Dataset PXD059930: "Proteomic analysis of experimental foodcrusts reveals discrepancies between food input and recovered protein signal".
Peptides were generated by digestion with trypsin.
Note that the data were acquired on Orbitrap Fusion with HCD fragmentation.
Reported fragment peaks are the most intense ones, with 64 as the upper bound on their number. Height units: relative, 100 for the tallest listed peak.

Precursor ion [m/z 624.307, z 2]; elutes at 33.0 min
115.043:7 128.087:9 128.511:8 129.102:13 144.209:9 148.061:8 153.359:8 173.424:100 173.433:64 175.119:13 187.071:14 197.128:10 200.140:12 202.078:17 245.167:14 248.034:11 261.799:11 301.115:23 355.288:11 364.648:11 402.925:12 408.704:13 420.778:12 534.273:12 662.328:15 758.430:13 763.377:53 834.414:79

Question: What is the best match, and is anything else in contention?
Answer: ADNLATQDLMR, 0.99

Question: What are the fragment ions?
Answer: 175.119 -> y1, 187.071 -> b2, 301.115 -> b3, 408.704 -> y7-H2O++, 534.273 -> y4, 662.328 -> y5, 763.377 -> y6, 834.414 -> y7